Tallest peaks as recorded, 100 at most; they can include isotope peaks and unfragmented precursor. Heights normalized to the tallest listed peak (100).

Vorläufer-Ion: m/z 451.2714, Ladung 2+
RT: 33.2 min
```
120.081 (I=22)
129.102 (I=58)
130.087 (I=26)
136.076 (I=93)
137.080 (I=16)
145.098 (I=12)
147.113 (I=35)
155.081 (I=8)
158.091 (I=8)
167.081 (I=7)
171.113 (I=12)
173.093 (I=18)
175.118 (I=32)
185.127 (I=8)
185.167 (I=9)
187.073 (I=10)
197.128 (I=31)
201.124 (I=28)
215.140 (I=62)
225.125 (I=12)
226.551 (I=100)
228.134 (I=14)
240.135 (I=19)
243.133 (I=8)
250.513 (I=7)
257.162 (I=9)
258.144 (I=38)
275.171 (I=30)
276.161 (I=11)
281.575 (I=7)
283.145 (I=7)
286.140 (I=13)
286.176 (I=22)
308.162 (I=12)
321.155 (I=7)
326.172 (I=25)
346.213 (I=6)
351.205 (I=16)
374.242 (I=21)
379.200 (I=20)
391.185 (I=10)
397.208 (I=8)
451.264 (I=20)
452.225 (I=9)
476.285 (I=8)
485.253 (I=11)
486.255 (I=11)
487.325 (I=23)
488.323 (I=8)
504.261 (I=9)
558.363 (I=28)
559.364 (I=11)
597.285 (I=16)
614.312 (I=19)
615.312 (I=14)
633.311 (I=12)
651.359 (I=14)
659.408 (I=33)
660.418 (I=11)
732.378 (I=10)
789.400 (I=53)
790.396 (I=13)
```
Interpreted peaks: 129.102 y1-H2O, 130.087 y1-NH3, 147.113 y1, 215.140 a2, 225.125 b2-H2O, 243.133 b2, 257.162 y2-H2O, 258.144 y2-NH3, 275.171 y2, 286.176 LTA internal, 326.172 b3-H2O, 374.242 y3, 397.208 b4-H2O, 487.325 y4, 558.363 y5, 559.364 y5 13C, 659.408 y6
Ranked matches:
* ELTALVQK (99%)
Mods: none; Elemental formula: C40H72N10O13; Monoisotopic mass: 900.5280 Da; Share of listed intensity explained: 36%; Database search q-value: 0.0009; Residues the ladder does not order: E1-L2
Further peaks fit a co-eluting peptide: IGVELDEK/2 at m/z 451.75, with 171.113 b2, 391.185 y3, 633.311 y5, 732.378 y6, 789.400 y7

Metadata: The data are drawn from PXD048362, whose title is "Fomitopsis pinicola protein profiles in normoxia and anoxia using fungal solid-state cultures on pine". Sample species: Fomitopsis pinicola. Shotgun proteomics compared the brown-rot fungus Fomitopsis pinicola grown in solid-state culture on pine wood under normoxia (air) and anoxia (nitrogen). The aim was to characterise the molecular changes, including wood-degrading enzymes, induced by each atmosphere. For digestion, trypsin was used. Instrument | Orbitrap Exploris 480.